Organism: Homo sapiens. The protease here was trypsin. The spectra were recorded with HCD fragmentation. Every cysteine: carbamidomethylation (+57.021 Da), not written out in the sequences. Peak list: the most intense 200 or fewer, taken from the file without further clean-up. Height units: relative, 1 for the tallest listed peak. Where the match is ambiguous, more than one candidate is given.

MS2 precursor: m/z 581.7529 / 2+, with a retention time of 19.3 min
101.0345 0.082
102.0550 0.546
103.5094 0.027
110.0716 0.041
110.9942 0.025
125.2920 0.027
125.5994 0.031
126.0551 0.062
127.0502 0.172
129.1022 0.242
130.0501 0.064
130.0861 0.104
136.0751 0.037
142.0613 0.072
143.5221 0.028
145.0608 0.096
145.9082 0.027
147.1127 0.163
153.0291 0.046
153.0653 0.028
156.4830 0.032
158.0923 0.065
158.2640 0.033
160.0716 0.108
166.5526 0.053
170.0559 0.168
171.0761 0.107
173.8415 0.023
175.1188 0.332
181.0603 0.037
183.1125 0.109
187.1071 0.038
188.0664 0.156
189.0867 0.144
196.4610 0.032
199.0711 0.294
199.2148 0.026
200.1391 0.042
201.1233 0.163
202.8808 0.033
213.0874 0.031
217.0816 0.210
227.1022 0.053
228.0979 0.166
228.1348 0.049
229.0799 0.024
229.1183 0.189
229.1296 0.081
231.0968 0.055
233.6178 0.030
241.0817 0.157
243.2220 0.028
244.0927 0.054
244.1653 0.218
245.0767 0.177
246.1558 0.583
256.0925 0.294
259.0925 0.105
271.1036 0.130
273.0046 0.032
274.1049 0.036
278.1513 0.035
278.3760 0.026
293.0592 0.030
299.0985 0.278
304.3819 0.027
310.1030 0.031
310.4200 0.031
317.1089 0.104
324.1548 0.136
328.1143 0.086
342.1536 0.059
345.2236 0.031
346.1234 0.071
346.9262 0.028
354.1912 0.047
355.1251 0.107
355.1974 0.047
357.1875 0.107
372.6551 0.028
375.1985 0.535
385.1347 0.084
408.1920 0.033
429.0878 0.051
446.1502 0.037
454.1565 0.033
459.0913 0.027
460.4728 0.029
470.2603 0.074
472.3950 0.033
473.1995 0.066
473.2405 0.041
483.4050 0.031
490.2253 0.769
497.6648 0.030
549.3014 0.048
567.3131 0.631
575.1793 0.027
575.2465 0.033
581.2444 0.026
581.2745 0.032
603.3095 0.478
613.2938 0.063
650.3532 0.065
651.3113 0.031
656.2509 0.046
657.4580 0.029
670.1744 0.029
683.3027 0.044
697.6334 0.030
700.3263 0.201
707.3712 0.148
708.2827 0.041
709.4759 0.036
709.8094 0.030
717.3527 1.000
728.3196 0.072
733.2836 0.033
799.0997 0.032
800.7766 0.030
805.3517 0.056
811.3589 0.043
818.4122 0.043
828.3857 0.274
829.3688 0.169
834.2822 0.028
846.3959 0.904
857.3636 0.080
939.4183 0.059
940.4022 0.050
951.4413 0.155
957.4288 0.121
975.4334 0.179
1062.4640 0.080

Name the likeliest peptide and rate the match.
(+43.01)-GSEENLDEAR
Match probability: 0.99
Alternatives: none

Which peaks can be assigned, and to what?
y6	717.3527
y7	846.3959
y4	490.2253
y2	246.1558
immonium E	102.0550
y3	375.1985
y5	603.3095
y1	175.1188
int. SE-H2O	199.0711
b3-H2O	299.0985
y7-H2O	828.3857
int. SE	217.0816
y6-NH3	700.3263
int. LD	229.1183
y8	975.4334
int. DE	245.0767
y7-NH3	829.3688
b2-H2O	170.0559
int. LD-CO	201.1233
int. EE-H2O	241.0817
b2	188.0664
int. SE-CO	189.0867
y8-H2O	957.4288
a2	160.0716
y3-H2O	357.1875
int. EE	259.0925
b3	317.1089
int. SEE-H2O	328.1143
b1	101.0345
y2-NH3	229.1296
y9	1062.4640
int. SEE	346.1234
y4-NH3	473.1995
y1-NH3	158.0923
int. EE-CO	231.0968
int. EN	244.0927
int. NL	228.1348
b6-NH3	656.2509
int. NL-CO	200.1391
b4	446.1502

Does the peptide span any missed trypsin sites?
No, none.

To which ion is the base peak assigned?
The m/z 717.3527 peak is y6, meaning the last 6 residues (NLDEAR), charge 1+.

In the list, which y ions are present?
y1, y2, y3, y4, y5, y6, y7, y8 and y9.